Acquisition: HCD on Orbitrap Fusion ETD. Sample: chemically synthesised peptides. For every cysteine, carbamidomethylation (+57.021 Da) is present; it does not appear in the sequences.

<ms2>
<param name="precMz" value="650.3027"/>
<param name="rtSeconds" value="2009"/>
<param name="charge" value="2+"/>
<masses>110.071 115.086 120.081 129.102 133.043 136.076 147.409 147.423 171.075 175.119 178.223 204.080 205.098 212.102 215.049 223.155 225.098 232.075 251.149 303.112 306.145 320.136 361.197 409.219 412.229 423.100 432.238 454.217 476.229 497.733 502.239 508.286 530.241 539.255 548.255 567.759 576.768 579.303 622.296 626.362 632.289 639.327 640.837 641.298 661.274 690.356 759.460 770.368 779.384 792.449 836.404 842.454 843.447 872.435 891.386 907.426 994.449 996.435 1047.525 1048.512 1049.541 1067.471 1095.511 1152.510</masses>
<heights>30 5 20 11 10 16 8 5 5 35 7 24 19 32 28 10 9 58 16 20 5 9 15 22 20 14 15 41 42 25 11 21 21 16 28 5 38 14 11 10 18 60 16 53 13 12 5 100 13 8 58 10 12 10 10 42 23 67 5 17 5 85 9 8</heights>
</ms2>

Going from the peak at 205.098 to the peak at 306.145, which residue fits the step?
Taking the difference yields 101.047, in agreement with threonine (T), residue mass 101.048.

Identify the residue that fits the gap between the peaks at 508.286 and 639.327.
Peak-to-peak difference 131.041; matches methionine (M), residue mass 131.040.

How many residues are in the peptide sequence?
Its length is 11 residues.

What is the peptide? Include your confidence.
FGTSHMMVSFR - 99%

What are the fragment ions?
y1+ 175.119 | y3+ 409.219 | y4+ 508.286 | y5+ 639.327 | y6+ 770.368 | y7+ 907.426 | y7++ 454.217 | y8+ 994.449 | y8++ 497.733 | y9+ 1095.511 | y9++ 548.255 | y10++ 576.768 | b2+ 205.098 | b3+ 306.145 | b5+ 530.241 | b6+ 661.274 | b8+ 891.386 | y5-NH3+ 622.296 | y9-H2O++ 539.255 | y10-H2O++ 567.759 | a5+ 502.239 | parent-H2O++ 641.298 | internal SH 225.098 | imm(H) 110.071 | imm(F) 120.081
Apparently also in the isolation window: ACACGEAFAWR (2+, m/z 649.77): b2+ 232.075 | b3+ 303.112 | y2+ 361.197 | y3+ 432.238 | y4+ 579.303 | y6+ 779.384 | y7+ 836.404 | y8+ 996.435 | y9+ 1067.471